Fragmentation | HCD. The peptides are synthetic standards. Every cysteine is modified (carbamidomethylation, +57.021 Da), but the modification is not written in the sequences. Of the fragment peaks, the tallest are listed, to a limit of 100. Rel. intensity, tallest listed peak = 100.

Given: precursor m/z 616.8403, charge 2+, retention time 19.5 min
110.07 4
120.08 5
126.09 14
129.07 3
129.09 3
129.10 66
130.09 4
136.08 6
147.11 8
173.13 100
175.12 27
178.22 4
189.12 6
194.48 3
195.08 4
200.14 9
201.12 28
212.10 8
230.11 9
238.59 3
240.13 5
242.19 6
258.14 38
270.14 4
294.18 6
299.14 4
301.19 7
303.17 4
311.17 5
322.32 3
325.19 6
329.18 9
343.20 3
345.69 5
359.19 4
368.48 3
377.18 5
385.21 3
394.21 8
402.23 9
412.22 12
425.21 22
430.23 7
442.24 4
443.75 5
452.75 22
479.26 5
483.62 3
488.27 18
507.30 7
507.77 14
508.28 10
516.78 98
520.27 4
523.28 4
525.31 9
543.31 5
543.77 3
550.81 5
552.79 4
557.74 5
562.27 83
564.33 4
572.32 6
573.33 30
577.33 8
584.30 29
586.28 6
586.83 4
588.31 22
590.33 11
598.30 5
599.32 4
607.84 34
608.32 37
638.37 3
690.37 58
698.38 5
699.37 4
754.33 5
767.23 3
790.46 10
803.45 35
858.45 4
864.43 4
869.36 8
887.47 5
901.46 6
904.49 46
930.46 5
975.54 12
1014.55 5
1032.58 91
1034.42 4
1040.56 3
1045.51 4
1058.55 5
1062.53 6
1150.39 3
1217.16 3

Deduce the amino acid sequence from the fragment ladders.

Precursor m/z = 616.8403, charge = 2+, neutral mass = 1231.666 Da.

With water plus a proton (19.018) as the starting point, the y ladder from the C-terminus reads:
y1 175.12: +156.10 = R
y3 425.21: +250.09 = a gap that could be S + Y
y4 562.27: +137.06 = H
y5 690.37: +128.10 = K
y6 803.45: +113.08 = L/I
y7 904.49: +101.04 = T
y8 975.54: +71.05 = A
Last y ion to whole peptide (MH+): 257.13 = a gap that could be A + W, or E + K, or R + T

The b series goes from the N-terminus, and its starting value is a proton (1.007):
b2 201.12: +200.11 = a gap that could be L/I + S, or T + V
b3 258.14: +57.02 = G
b4 329.18: +71.04 = A
b5 430.23: +101.05 = T
b6 543.31: +113.08 = L/I

Combined: [200.11 Da]GATLKH[250.09 Da]R. These steps give only the mass of each gap. L = Leu or Ile.

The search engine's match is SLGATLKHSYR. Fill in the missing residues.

SL weighs 200.116, for the gap of 200.11.
SY weighs 250.095, for the gap of 250.09.
Calculated mass 1231.667 Da; observed 1231.666 Da.

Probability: 0.99
Fragment annotation: imm. H = 110.07, int GA = 129.07, imm. Y = 136.08, a2 = 173.13, y1 = 175.12, b2 = 201.12, int GAT-H2O = 212.10, int GAT = 230.11, b3-H2O = 240.13, int LK = 242.19, b3 = 258.14, a4 = 301.19, b4-H2O = 311.17, b4 = 329.18, int LGAT = 343.20, y5^2 = 345.69, y6^2 = 402.23, b5-H2O = 412.22, y3 = 425.21, b5 = 430.23, y7-H2O^2 = 443.75, y7^2 = 452.75, y8-H2O^2 = 479.26, y8^2 = 488.27, y9-H2O^2 = 507.77, y9^2 = 516.78, b6-H2O = 525.31, b6 = 543.31, y4 = 562.27, y10-H2O^2 = 564.33, y10^2 = 573.33, precursor-H2O^2 = 607.84, precursor-NH3^2 = 608.32, y5 = 690.37, b8-H2O = 790.46, y6 = 803.45, y7-NH3 = 887.47, y7 = 904.49, y8 = 975.54, y9-H2O = 1014.55, b10-H2O = 1040.56